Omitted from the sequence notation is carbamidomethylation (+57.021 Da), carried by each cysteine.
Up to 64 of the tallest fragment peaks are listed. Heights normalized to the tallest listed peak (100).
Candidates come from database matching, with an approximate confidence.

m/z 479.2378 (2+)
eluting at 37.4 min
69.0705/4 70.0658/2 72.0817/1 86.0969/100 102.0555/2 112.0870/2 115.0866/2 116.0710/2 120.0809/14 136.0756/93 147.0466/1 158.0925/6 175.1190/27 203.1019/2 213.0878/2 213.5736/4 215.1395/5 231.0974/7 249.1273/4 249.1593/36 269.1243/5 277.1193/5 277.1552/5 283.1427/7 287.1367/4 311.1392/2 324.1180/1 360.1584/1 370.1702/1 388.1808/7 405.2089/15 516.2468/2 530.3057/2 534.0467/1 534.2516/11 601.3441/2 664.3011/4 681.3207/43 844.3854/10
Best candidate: IYFETER - 99%
Mods: none; Precursor error: +0.7 ppm; Share of listed intensity explained: 90%; Bonds covered: 5 of 6; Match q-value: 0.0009; Protein: Cold-shock DNA-binding protein family (SAMN04488557_2673, A0A1I7NPY7); Protein positions: 48-54; Precursor neutral mass: 956.461 Da; Order taken from the database: T5-E6
Peaks accounted for:
m/z 86.10: immonium L/I
m/z 102.06: immonium E
m/z 112.09: immonium R-NH3
m/z 120.08: immonium F
m/z 136.08: immonium Y
m/z 158.09: y1-NH3
m/z 175.12: y1
m/z 203.10: int(ET-CO)
m/z 213.09: int(ET-H2O)
m/z 231.10: int(ET)
m/z 249.16: a2
m/z 277.12: int(FE)
m/z 277.16: b2
m/z 283.14: int(YF-CO)
m/z 287.14: y2-NH3
m/z 311.14: int(YF)
m/z 388.18: y3-NH3
m/z 405.21: y3
m/z 516.25: y4-H2O
m/z 534.25: y4
m/z 681.32: y5
m/z 844.39: y6

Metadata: Species: Hyphomicrobium sp. MC8b. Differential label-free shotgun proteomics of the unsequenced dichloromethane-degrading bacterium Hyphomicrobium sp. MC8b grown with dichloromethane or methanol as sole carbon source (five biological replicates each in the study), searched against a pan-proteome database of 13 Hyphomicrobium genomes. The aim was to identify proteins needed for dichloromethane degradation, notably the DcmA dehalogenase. Digestion of the proteins employed trypsin. Instrument for these spectra: Q Exactive HF.